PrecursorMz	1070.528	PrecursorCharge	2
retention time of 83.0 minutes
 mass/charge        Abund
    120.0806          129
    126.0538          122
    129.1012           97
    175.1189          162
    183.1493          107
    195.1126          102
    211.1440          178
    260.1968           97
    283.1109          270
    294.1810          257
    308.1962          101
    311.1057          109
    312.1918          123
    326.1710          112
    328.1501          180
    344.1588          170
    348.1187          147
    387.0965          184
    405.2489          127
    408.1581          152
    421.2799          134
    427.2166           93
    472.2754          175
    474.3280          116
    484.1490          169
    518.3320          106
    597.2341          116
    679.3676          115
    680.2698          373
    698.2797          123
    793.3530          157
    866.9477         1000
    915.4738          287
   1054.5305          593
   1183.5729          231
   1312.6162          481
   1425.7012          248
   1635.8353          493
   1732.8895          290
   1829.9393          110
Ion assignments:
* 120.0806 = F immonium
* 175.1189 = y1+
* 183.1493 = int(PL-CO)
* 195.1126 = int(PP)
* 211.1440 = int(PL)
* 283.1109 = a2+
* 308.1962 = int(PPL)
* 311.1057 = b2+
* 344.1588 = b3-CH4SO+
* 405.2489 = int(PPPL)
* 408.1581 = b3+
* 421.2799 = int(PPLI)
* 518.3320 = int(PPPLI)
* 679.3676 = int(PPLIEE)
* 866.9477 = y15++
* 915.4738 = y16++
* 1054.5305 = y9+
* 1183.5729 = b10+
* 1312.6162 = y11+
* 1425.7012 = y12+
* 1635.8353 = y14+
* 1732.8895 = y15+
* 1829.9393 = y16+
First choice: M[Oxidation]YPPPLIEEPAFNVSYTR (fairly high)
Formula: C99H146N22O29S | Matched intensity: 68% | Cleavages seen: 8 of 17 | Protein match: WW domain binding protein VOPP1 (VOPP1, Q96AW1) | Observed mass: 2139.041 Da | Residues whose order the peaks leave open: M1-Y2, P5-L6, A11-T17

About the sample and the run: Species: Homo sapiens. Experimental condition: clinical group: histologically normal; time: fetal; material: brain; extract: basic reversed-phase peptide fractionation; method: basic reversed-phase fractionation, LTQ Orbitrap Elite; fraction: 23. Proteins were digested with trypsin. MS2 fragmentation method: HCD.